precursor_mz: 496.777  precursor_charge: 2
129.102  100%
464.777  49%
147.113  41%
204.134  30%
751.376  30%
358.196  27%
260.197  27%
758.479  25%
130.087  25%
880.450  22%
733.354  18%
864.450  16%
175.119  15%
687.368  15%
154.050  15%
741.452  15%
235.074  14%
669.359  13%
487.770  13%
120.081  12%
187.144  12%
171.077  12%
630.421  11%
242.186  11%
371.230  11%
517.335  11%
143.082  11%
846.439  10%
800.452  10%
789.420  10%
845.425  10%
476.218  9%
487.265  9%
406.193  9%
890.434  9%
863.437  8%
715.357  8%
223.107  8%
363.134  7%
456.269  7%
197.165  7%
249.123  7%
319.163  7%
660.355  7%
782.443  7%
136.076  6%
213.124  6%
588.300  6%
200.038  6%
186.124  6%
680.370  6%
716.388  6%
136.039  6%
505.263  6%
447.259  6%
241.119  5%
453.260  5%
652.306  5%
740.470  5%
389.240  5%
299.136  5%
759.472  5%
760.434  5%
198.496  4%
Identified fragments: 147.113 is y_1 +K, 260.197 is y_2 +L, 389.240 is y_3 +E, 517.335 is y_4 +K, 630.421 is y_5 +L, 758.479 is y_6 +Q, 453.260 is y_7++ +M(ox), 235.074 is b_2 +SM(ox), 363.134 is b_3 +Q, 476.218 is b_4 +L, 733.354 is b_6 +KE, 846.439 is b_7 +L, 129.102 is y_1-H2O, 130.087 is y_1-NH3, 242.186 is y_2-H2O, 371.230 is y_3-H2O, 740.470 is y_6-H2O, 741.452 is y_6-NH3, 171.077 is b_2-CH4SO, 299.136 is b_3-CH4SO, 669.359 is b_6-CH4SO, 782.443 is b_7-CH4SO, 464.777 is precursor-CH4SO++, 487.770 is precursor-H2O++
Proposed peptide: SM(ox)QLKELK
Probability: 99%
Next best: -
Mods: oxidation on M2
Monoisotopic mass: 991.5372 Da
Cleavages seen: 7 of 7
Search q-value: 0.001
Measured neutral mass: 991.539 Da

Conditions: Enzymatic digestion was performed using trypsin. Note that fragmentation was by HCD.